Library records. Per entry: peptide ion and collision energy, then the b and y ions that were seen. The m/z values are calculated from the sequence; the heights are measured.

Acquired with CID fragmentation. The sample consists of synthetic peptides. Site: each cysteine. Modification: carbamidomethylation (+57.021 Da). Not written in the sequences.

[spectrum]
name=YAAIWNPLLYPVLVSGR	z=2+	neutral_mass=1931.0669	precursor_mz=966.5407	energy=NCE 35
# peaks
306.1448 / 300 <b(3)>
319.1725 / 600 <y(3)>
418.2408 / 400 <y(4)>
419.2289 / 600 <b(4)>
531.3250 / 500 <y(5)>
558.8424 / 100 <y(10)++>
605.3082 / 1100 <b(5)>
607.3688 / 200 <y(11)++>
719.3511 / 1899 <b(6)>
727.4461 / 6001 <y(7)>
813.9719 / 400 <y(14)++>
816.4039 / 500 <b(7)>
849.4905 / 400 <y(15)++>
885.0091 / 100 <y(16)++>
890.5094 / 6499 <y(8)>
929.4880 / 900 <b(8)>
1003.5935 / 1200 <y(9)>
1042.5720 / 2400 <b(9)>
1116.6776 / 300 <y(10)>
1205.6354 / 2200 <b(10)>
1213.7303 / 10000 <y(11)>
1327.7732 / 3701 <y(12)>
1401.7566 / 300 <b(12)>
1513.8525 / 2500 <y(13)>
1514.8406 / 2100 <b(13)>
1613.9091 / 800 <b(14)>

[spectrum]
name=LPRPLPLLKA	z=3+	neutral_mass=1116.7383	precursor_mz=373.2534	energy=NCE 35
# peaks
211.1441 / 200 <b(2)>
218.1499 / 600 <y(2)>
232.6526 / 400 <b(4)++>
271.1891 / 8301 <y(5)++>
289.1947 / 4099 <b(5)++>
331.2340 / 1400 <y(3)>
337.7210 / 2000 <b(6)++>
394.2631 / 800 <b(7)++>
444.3181 / 1801 <y(4)>
450.8051 / 200 <b(8)++>
454.3080 / 500 <y(8)++>
464.2980 / 400 <b(4)>
502.8344 / 10000 <y(9)++>
514.8526 / 100 <b(9)++>
541.3708 / 3999 <y(5)>
577.3820 / 4199 <b(5)>
787.5189 / 200 <b(7)>

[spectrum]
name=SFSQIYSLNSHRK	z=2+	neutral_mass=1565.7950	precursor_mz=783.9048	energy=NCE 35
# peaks
235.1077 / 600 <b(2)>
303.2139 / 900 <y(2)>
322.1397 / 500 <b(3)>
440.2728 / 800 <y(3)>
450.1983 / 1000 <b(4)>
502.7672 / 200 <y(8)++>
527.3049 / 2100 <y(4)>
559.3093 / 700 <y(9)++>
563.2824 / 1400 <b(5)>
623.3386 / 1200 <y(10)++>
632.8015 / 400 <b(11)++>
641.3478 / 3000 <y(5)>
666.8546 / 5200 <y(11)++>
710.8521 / 3799 <b(12)++>
726.3457 / 500 <b(6)>
740.3888 / 1801 <y(12)++>
754.4318 / 2300 <y(6)>
813.3777 / 300 <b(7)>
841.4639 / 6201 <y(7)>
926.4618 / 200 <b(8)>
1004.5272 / 10000 <y(8)>
1040.5048 / 200 <b(9)>
1117.6113 / 2700 <y(9)>
1127.5367 / 300 <b(10)>
1245.6698 / 300 <y(10)>
1264.5957 / 400 <b(11)>
1332.7019 / 400 <y(11)>
1420.6968 / 200 <b(12)>

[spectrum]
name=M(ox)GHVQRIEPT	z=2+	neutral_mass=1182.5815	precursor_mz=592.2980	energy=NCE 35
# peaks
217.1183 / 3799 <y(2)>
342.1230 / 700 <b(3)>
346.1609 / 300 <y(3)>
363.1792 / 400 <b(6)++>
419.7213 / 500 <b(7)++>
441.1915 / 900 <b(4)>
459.2449 / 200 <y(4)>
484.2426 / 9600 <b(8)++>
490.2696 / 6699 <y(8)++>
518.7803 / 500 <y(9)++>
532.7689 / 3000 <b(9)++>
569.2501 / 900 <b(5)>
615.3461 / 800 <y(5)>
725.3511 / 500 <b(6)>
743.4046 / 2000 <y(6)>
838.4352 / 1899 <b(7)>
842.4730 / 1500 <y(7)>
967.4778 / 10000 <b(8)>
979.5320 / 200 <y(8)>

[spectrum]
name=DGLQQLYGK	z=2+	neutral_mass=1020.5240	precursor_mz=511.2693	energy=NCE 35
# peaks
147.1128 / 100 <y(1)>
173.0557 / 200 <b(2)>
204.1343 / 4099 <y(2)>
240.6445 / 700 <y(4)++>
286.1397 / 3101 <b(3)>
367.1976 / 7100 <y(3)>
368.7030 / 2000 <y(6)++>
414.1983 / 1400 <b(4)>
425.2451 / 2000 <y(7)++>
453.7558 / 1300 <y(8)++>
480.2816 / 3101 <y(4)>
542.2569 / 1200 <b(5)>
608.3402 / 6699 <y(5)>
655.3409 / 3601 <b(6)>
736.3988 / 10000 <y(6)>
818.4043 / 5000 <b(7)>
849.4828 / 500 <y(7)>
875.4258 / 800 <b(8)>
906.5043 / 400 <y(8)>

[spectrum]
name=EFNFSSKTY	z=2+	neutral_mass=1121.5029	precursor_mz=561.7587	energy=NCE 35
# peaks
182.0812 / 5430 <y(1)>
277.1183 / 1428 <b(2)>
283.1288 / 3713 <y(2)>
293.1476 / 857 <y(5)++>
391.1612 / 1143 <b(3)>
411.2238 / 2856 <y(3)>
420.6980 / 571 <b(7)++>
423.7032 / 1428 <y(7)++>
471.2218 / 7998 <b(8)++>
497.2375 / 1143 <y(8)++>
498.2558 / 4570 <y(4)>
538.2296 / 2856 <b(4)>
585.2878 / 10000 <y(5)>
625.2617 / 571 <b(5)>
712.2937 / 571 <b(6)>
732.3563 / 2856 <y(6)>
840.3887 / 1714 <b(7)>
846.3992 / 3142 <y(7)>
941.4363 / 5713 <b(8)>

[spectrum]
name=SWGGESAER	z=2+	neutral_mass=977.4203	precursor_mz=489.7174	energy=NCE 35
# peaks
274.1186 / 3799 <b(2)>
304.1616 / 100 <y(2)>
331.1401 / 200 <b(3)>
375.1987 / 200 <y(3)>
388.1616 / 200 <b(4)>
446.2014 / 400 <y(8)++>
462.2307 / 800 <y(4)>
517.2042 / 300 <b(5)>
591.2733 / 300 <y(5)>
648.2947 / 800 <y(6)>
705.3162 / 10000 <y(7)>

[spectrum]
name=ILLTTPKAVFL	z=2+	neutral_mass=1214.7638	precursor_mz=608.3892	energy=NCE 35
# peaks
227.1754 / 2100 <b(2)>
279.1703 / 3999 <y(2)>
340.2595 / 1100 <b(3)>
378.2387 / 200 <y(3)>
441.3072 / 1100 <b(4)>
449.2758 / 100 <y(4)>
469.3077 / 400 <b(9)++>
495.3051 / 900 <y(9)++>
542.3548 / 6099 <b(5)>
551.8472 / 300 <y(10)++>
577.3708 / 900 <y(5)>
674.4236 / 4900 <y(6)>
767.5026 / 300 <b(7)>
775.4713 / 2300 <y(7)>
838.5397 / 500 <b(8)>
876.5189 / 3999 <y(8)>
937.6081 / 10000 <b(9)>
989.6030 / 4900 <y(9)>
1084.6765 / 4399 <b(10)>
1102.6870 / 200 <y(10)>

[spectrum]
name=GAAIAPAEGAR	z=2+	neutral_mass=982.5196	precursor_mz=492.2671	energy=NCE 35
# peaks
200.1030 / 1200 <b(3)>
300.6586 / 200 <y(6)++>
303.1775 / 200 <y(3)>
313.1870 / 2400 <b(4)>
336.1772 / 200 <y(7)++>
384.2242 / 5200 <b(5)>
392.7192 / 500 <y(8)++>
428.2378 / 1600 <y(9)++>
600.3100 / 10000 <y(6)>
671.3471 / 7998 <y(7)>
681.3566 / 200 <b(8)>
784.4312 / 900 <y(8)>
809.4152 / 100 <b(10)>

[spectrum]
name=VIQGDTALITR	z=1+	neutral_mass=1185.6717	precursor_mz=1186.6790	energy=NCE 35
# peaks
389.2507 / 200 <y(3)>
502.3347 / 200 <y(4)>
513.2667 / 100 <b(5)>
573.3719 / 600 <y(5)>
614.3144 / 100 <b(6)>
674.4196 / 10000 <y(6)>
685.3515 / 500 <b(7)>
789.4465 / 200 <y(7)>
798.4356 / 700 <b(8)>
846.4680 / 300 <y(8)>
911.5197 / 300 <b(9)>
974.5266 / 200 <y(9)>

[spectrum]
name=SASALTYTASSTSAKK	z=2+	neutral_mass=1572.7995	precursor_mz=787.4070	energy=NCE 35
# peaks
275.2078 / 200 <y(2)>
317.1456 / 500 <b(4)>
346.2449 / 200 <y(3)>
430.2296 / 900 <b(5)>
433.2769 / 500 <y(4)>
522.2720 / 100 <y(10)++>
531.2773 / 600 <b(6)>
534.3246 / 500 <y(5)>
572.7958 / 600 <y(11)++>
621.3566 / 1400 <y(6)>
629.3379 / 1400 <y(12)++>
664.8564 / 1801 <y(13)++>
694.3406 / 400 <b(7)>
708.3887 / 7900 <y(7)>
714.3542 / 100 <b(15)++>
743.8910 / 300 <y(15)++>
779.4258 / 3999 <y(8)>
866.4254 / 300 <b(9)>
880.4734 / 7202 <y(9)>
953.4575 / 200 <b(10)>
1043.5367 / 7900 <y(10)>
1144.5845 / 10000 <y(11)>
1257.6685 / 2100 <y(12)>
1328.7056 / 200 <y(13)>
1415.7377 / 200 <y(14)>
1427.7013 / 200 <b(15)>

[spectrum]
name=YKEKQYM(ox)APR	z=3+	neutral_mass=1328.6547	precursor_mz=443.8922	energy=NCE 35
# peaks
136.5895 / 823 <y(2)++>
175.1190 / 118 <y(1)>
272.1717 / 823 <y(2)>
275.1552 / 588 <b(4)++>
292.1656 / 1647 <b(2)>
327.1574 / 471 <y(5)++>
339.1845 / 471 <b(5)++>
343.2088 / 1530 <y(3)>
391.1867 / 235 <y(6)++>
420.7162 / 706 <b(6)++>
421.2082 / 823 <b(3)>
455.2342 / 1765 <y(7)++>
490.2442 / 1059 <y(4)>
494.2339 / 353 <b(7)++>
519.7555 / 10000 <y(8)++>
529.7524 / 235 <b(8)++>
549.3031 / 471 <b(4)>
583.8030 / 6001 <y(9)++>
653.3076 / 1177 <y(5)>
677.3617 / 235 <b(5)>
781.3661 / 941 <y(6)>